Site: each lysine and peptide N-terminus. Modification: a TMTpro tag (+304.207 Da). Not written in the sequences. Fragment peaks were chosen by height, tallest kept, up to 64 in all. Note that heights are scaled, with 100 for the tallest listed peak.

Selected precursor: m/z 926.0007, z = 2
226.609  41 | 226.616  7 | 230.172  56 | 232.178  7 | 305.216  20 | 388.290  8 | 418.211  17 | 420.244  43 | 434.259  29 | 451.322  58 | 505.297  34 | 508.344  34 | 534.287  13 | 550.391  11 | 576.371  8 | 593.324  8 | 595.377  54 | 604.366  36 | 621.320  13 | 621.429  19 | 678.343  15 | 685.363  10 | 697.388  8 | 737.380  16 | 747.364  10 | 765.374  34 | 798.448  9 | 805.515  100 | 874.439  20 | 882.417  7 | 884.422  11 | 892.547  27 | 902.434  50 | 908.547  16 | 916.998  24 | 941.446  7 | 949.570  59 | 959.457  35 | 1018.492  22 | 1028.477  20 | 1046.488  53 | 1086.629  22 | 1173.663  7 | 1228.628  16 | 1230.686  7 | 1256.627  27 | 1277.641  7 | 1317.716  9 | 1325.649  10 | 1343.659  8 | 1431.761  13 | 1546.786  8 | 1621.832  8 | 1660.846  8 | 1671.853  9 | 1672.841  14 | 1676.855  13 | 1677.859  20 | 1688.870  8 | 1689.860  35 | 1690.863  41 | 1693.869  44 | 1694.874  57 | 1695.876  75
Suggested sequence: DNSGSHGSPISGK
Probability correct: 99%
Also possible: n/a
Modified residues: only the fixed ones | Formula: C65[13C]14H129N19[15N]4O27 | Intensity explained: 56% | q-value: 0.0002 | Taxon: Mus musculus | Observed mass: 1849.987 Da | Order not shown by the fragments: P9-I10
Peak annotations:
226.609  41 "?" | 226.616  7 "?" | 230.172  56 "?" | 232.178  7 "?" | 305.216  20 "cleaved tag" | 388.290  8 "?" | 418.211  17 "?" | 420.244  43 "b1" | 434.259  29 "?" | 451.322  58 "y1" | 505.297  34 "?" | 508.344  34 "y2" | 534.287  13 "b2" | 550.391  11 "?" | 576.371  8 "?" | 593.324  8 "a3" | 595.377  54 "y3" | 604.366  36 "?" | 621.320  13 "b3" | 621.429  19 "?" | 678.343  15 "b4" | 685.363  10 "?" | 697.388  8 "?" | 737.380  16 "a5" | 747.364  10 "b5-H2O" | 765.374  34 "b5" | 798.448  9 "?" | 805.515  100 "y5" | 874.439  20 "a6" | 882.417  7 "?" | 884.422  11 "b6-H2O" | 892.547  27 "y6" | 902.434  50 "b6" | 908.547  16 "?" | 916.998  24 "prec-H2O^2" | 941.446  7 "b7-H2O" | 949.570  59 "y7" | 959.457  35 "b7" | 1018.492  22 "a8" | 1028.477  20 "b8-H2O" | 1046.488  53 "b8" | 1086.629  22 "y8" | 1173.663  7 "y9" | 1228.628  16 "a10" | 1230.686  7 "y10" | 1256.627  27 "b10" | 1277.641  7 "?" | 1317.716  9 "y11" | 1325.649  10 "b11-H2O" | 1343.659  8 "b11" | 1431.761  13 "y12" | 1546.786  8 "?" | 1621.832  8 "?" | 1660.846  8 "?" | 1671.853  9 "?" | 1672.841  14 "?" | 1676.855  13 "?" | 1677.859  20 "?" | 1688.870  8 "?" | 1689.860  35 "?" | 1690.863  41 "?" | 1693.869  44 "?" | 1694.874  57 "?" | 1695.876  75 "?"

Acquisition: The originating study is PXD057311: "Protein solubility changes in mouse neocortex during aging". Species of origin: Mus musculus. The sample: run type: fraction series; material: neocortex; fraction: basic pH fraction 64. Proteolysis: trypsin. Setup: Orbitrap Exploris 480, HCD.